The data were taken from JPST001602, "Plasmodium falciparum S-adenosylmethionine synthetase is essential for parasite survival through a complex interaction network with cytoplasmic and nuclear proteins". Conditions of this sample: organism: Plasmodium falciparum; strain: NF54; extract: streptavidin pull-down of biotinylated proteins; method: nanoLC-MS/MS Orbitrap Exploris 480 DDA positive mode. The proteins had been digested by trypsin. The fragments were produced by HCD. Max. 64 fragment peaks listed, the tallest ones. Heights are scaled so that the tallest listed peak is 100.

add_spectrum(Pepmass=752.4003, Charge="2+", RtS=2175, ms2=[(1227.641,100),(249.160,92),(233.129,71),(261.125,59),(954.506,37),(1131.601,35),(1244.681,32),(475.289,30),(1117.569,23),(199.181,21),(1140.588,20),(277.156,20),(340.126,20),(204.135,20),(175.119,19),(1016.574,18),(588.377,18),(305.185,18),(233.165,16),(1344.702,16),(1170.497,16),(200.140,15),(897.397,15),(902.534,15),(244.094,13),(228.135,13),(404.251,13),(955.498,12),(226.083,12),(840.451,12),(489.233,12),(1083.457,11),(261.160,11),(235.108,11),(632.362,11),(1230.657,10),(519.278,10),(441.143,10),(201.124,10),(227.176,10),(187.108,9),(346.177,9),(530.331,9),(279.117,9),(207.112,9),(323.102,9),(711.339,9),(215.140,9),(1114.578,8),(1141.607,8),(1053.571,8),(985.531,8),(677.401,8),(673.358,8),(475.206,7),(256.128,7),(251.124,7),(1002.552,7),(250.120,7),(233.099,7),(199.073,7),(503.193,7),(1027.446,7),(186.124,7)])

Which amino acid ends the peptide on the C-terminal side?
R (arginine).

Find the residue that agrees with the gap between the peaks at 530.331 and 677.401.
The observed gap, 147.070, agrees with the residue mass of phenylalanine (F), 147.068.

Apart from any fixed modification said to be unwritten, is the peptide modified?
No modifications to list.

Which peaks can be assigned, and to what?
175.119 y1; 249.160 a2; 277.156 b2; 346.177 b3-H2O; 530.331 y4; 677.401 y5; 840.451 y6; 954.506 y7; 1053.571 y8; 1227.641 y10

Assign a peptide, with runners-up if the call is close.
YISSVNYFLLER
Est. probability: 99%

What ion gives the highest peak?
What appears at m/z 1227.641 is y10, namely the last 10 residues (SSVNYFLLER), charge 1+.

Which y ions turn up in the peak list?
y1, y4, y5, y6, y7, y8 and y10.

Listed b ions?
b2.

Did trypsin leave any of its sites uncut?
None were missed.